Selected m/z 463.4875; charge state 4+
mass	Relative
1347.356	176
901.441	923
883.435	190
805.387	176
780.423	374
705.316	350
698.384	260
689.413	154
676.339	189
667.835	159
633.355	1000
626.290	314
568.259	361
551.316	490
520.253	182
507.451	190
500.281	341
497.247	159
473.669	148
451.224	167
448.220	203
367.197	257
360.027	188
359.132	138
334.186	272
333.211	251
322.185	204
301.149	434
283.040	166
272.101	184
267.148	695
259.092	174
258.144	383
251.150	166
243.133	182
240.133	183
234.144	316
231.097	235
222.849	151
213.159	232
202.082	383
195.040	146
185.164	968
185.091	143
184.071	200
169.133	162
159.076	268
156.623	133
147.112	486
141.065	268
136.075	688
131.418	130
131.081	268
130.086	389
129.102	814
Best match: VLGTEEALHPVHYEEK
Confidence: highly likely, 90%
Chemical formula: C83H127N21O27
Calculated mass: 1849.9210 Da
Precursor error: -0.1 ppm
Intensity explained: 45%
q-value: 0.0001
Protein's organism: Sparus aurata
Measured neutral mass: 1849.921 Da
Peak annotations: 185.164 is a2+ | 901.441 is y7+ | 129.102 is y1-H2O+ | 136.075 is immonium Y | 147.112 is y1+ | 301.149 is y7+++ | 130.086 is y1-NH3+ | 258.144 is y2-H2O+ | 568.259 is y4+ | 705.316 is y5+ | 626.290 is internal-PVHYE | 334.186 is internal-HPV | 213.159 is b2+ | 322.185 is internal-ALH | 883.435 is y7-H2O+ | 676.339 is y11++ | 451.224 is y7++ | 497.247 is internal-PVHY

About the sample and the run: The analysed material came from Sparus aurata. Experimental condition: material: liver; trial: overcrowding; time: 54 days. The digestion used trypsin. The instrument used was Q Exactive.